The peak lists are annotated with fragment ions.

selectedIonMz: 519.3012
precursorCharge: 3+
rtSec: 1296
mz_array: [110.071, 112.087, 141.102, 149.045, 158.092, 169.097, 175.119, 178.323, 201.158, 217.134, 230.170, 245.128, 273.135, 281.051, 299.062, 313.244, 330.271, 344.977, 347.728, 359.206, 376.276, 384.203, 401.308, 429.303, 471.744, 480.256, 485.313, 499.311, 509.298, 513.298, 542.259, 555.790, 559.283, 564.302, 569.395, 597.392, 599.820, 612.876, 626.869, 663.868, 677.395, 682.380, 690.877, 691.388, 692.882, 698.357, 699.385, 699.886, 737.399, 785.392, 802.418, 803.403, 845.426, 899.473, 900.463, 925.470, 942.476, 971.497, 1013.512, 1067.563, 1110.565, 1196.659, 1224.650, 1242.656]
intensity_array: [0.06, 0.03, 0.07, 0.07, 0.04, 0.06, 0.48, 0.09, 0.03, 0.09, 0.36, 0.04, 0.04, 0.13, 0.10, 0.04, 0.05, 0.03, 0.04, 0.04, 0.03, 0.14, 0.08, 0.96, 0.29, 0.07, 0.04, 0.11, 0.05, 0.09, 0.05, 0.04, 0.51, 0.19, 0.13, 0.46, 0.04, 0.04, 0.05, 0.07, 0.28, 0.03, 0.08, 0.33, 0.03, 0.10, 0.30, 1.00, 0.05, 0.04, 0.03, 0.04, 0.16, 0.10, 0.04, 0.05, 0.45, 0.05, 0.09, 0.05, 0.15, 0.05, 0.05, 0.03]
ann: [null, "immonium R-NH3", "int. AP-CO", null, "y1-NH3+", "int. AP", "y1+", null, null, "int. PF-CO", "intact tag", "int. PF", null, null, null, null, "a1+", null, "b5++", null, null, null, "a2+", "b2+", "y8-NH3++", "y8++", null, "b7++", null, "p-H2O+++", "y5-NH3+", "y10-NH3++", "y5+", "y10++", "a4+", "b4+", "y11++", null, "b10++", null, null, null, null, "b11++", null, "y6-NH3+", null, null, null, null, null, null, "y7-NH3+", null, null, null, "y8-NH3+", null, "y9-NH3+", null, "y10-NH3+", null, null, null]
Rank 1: K[TMT6plex]APAPFRPASER 0.55; [TMT6plex]-KAPAPFRPASER 0.40
The fragments leave the site open.
Species: Homo sapiens

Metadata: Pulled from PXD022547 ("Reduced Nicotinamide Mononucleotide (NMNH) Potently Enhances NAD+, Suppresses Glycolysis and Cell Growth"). Species: Homo sapiens. Sample details: material: cultured cells. Peptides were produced with trypsin as the protease. MS/MS on Orbitrap Fusion Lumos, fragmentation by HCD.